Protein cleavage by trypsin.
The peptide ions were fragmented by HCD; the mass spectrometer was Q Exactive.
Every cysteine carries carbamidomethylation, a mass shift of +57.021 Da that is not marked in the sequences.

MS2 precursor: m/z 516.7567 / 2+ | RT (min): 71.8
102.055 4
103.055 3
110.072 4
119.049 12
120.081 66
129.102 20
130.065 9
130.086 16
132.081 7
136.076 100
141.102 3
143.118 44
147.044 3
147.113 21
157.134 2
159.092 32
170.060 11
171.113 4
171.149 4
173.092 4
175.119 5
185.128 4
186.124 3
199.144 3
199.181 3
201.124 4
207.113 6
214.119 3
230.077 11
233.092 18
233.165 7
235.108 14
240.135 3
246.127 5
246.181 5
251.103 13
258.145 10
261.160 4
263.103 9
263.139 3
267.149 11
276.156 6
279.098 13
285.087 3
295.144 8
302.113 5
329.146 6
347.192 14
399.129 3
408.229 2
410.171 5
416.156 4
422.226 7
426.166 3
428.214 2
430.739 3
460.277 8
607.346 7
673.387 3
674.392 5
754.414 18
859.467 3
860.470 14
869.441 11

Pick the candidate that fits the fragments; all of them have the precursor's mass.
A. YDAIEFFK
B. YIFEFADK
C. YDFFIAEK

Answer: C, YDFFIAEK.

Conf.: very strong
Fragment assignments:
147.113,y1
276.156,y2
347.192,y3
460.277,y4
607.346,y5
754.414,y6
869.441,y7
279.098,b2
426.166,b3
129.102,y1-H2O
130.086,y1-NH3
258.145,y2-H2O
251.103,a2
157.134,internal IA-CO
185.128,internal IA
233.165,internal FI-CO
235.108,internal DF-CO
261.160,internal FI
263.103,internal DF
267.149,internal FF-CO
295.144,internal FF
408.229,internal FFI
410.171,internal DFF
102.055,E immonium
120.081,F immonium
136.076,Y immonium